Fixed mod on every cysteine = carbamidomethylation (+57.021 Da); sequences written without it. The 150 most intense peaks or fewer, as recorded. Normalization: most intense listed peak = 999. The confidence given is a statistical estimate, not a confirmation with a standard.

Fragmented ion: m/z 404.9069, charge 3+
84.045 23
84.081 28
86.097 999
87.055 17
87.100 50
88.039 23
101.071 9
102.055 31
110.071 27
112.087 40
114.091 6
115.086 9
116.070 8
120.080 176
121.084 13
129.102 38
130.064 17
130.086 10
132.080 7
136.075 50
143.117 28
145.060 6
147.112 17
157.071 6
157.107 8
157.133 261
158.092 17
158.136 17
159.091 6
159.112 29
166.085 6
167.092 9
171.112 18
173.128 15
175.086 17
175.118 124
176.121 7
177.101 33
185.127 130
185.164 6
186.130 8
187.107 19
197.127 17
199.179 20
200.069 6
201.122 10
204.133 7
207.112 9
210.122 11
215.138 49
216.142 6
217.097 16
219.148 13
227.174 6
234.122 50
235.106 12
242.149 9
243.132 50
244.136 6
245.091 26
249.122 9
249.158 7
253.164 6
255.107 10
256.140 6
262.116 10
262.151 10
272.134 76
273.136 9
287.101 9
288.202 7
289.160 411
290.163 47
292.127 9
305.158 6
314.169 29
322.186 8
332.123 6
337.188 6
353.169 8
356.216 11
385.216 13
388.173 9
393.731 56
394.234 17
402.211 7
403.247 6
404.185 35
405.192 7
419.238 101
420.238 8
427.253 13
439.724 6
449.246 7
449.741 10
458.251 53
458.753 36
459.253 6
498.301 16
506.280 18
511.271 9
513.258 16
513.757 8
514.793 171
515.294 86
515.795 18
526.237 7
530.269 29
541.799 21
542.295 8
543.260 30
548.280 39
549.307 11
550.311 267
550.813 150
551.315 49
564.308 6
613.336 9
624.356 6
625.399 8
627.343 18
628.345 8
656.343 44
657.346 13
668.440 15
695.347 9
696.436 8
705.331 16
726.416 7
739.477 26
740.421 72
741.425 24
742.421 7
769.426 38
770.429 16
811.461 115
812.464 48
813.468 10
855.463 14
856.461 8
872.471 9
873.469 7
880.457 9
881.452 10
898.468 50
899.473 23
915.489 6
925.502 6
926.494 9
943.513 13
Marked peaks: 84.045 is immonium E-H2O | 86.097 is immonium L/I | 87.055 is immonium N | 87.100 is immonium L/I iso1 | 88.039 is immonium D | 102.055 is immonium E | 112.087 is immonium R-NH3 | 157.107 is y1-H2O+ | 157.133 is a2+ | 158.092 is y1-NH3+ | 158.136 is a2+ iso1 | 175.118 is y1+ | 176.121 is y1+ iso1 | 185.127 is b2+ | 186.130 is b2+ iso1 | 199.179 is II-CO internal | 215.138 is IE-CO internal | 216.142 is IE-CO internal iso1 | 227.174 is II internal | 243.132 is IE internal | 244.136 is IE internal iso1 | 272.134 is y2-NH3+ | 273.136 is y2-NH3+ iso1 | 289.160 is y2+ | 290.163 is y2+ iso1 | 314.169 is AIE internal | 337.188 is y5++ | 356.216 is IEI internal | 385.216 is y6-NH3++ | 393.731 is y6++ | 394.234 is y6++ iso1 | 427.253 is b4+ | 449.246 is y7-H2O++ | 449.741 is y7-NH3++ | 458.251 is y7++ | 458.753 is y7++ iso1 | 459.253 is y7++ iso2 | 498.301 is IIRD internal | 506.280 is y8-NH3++ | 514.793 is y8++ | 515.294 is y8++ iso1 | 515.795 is y8++ iso2 | 541.799 is y9-NH3++ | 542.295 is y9-NH3++ iso1 | 543.260 is y4-NH3+ | 550.311 is y9++ | 550.813 is y9++ iso1 | 551.315 is y9++ iso2 | 656.343 is y5-NH3+ | 657.346 is y5-NH3+ iso1 | 769.426 is y6-NH3+ | 770.429 is y6-NH3+ iso1 | 898.468 is y7-NH3+ | 899.473 is y7-NH3+ iso1 | 915.489 is y7+
Matches:
#1 IAIEIIRDNR (0.99)
Modifications: none
Monoisotopic mass: 1211.6986 Da
Precursor error: +0.2 ppm
Backbone bonds with an ion: 7 of 9
Protein's organism: Phaeodactylum tricornutum
Observed mass: 1211.699 Da
Residues the ladder does not order: I6-D8

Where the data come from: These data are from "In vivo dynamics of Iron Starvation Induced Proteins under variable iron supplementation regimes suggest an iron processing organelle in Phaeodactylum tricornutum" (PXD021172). The specimen is from Phaeodactylum tricornutum. Experimental condition: material: cells. Proteolysis was carried out with trypsin. The instrument was Q Exactive Plus.